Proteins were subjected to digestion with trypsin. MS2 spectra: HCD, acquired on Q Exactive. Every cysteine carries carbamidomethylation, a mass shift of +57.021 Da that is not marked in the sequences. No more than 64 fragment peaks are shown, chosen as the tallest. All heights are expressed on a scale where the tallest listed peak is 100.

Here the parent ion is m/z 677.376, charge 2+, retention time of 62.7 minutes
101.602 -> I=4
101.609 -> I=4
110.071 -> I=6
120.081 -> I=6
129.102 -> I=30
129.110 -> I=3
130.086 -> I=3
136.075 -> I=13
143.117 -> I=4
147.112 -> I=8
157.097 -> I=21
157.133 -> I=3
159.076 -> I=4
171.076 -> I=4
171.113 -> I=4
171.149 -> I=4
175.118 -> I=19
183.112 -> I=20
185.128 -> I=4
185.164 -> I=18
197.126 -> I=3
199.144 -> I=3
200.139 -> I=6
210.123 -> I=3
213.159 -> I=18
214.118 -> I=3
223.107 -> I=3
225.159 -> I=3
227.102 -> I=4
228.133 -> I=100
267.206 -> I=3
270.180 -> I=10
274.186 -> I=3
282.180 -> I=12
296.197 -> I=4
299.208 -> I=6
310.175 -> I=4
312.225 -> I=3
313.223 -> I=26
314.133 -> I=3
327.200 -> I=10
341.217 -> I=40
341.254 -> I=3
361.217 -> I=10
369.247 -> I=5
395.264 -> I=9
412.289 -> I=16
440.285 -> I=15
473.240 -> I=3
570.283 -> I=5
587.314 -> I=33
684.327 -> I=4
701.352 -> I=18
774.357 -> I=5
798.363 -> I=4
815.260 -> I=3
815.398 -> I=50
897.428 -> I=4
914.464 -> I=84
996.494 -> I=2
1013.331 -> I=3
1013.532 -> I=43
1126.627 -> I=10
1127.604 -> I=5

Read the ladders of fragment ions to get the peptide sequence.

The 2+ precursor ion, m/z 677.376, has neutral mass 1352.737 Da.

Beginning at water plus a proton (19.018), read the y ions from the C-terminus:
y1 175.118: +156.100 = R
y2 274.186: +99.068 = V
y3 361.217: +87.031 = S
y5 587.314: +226.097 = a gap consistent with E + P
y6 701.352: +114.038 = N
y7 815.398: +114.046 = N
y8 914.464: +99.066 = V
y9 1013.532: +99.068 = V
y10 1126.627: +113.095 = L/I
What remains between the final y ion and the whole peptide (MH+)? 227.12 = a gap consistent with L/I + N, or Q + V

For the b series, read from the N-terminus and start from a proton (1.007):
b ion 228.133: +227.126 = a gap consistent with A + R, or L/I + N, or Q + V
b ion 341.217: +113.084 = L/I
b ion 440.285: +99.068 = V

From these steps alone: (227.126 Da)LVVNN(226.097 Da)SVR. L is written for L/I.

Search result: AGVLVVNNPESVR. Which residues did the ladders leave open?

227.126: AGV, 227.127 by calculation
226.097: PE, 226.095 by calculation
Whole peptide: calculated 1352.741 Da, measured 1352.737.

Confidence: 0.99
Peak annotations: int. GV-CO (129.102) | int. GV (157.097) | int. VV-CO (171.149) | y1 (175.118) | int. VL-CO (185.164) | int. VV (199.144) | a3 (200.139) | b3-H2O (210.123) | int. VL (213.159) | int. VN (214.118) | int. PE (227.102) | b3 (228.133) | int. GVL (270.180) | y2 (274.186) | int. VLV (312.225) | a4 (313.223) | int. PES (314.133) | b4 (341.217) | y3 (361.217) | int. GVLV (369.247) | a5 (412.289) | b5 (440.285) | y5-NH3 (570.283) | y5 (587.314) | y6-NH3 (684.327) | y6 (701.352) | y7-NH3 (798.363) | y7 (815.398) | y8 (914.464) | y9 (1013.532) | y10 (1126.627)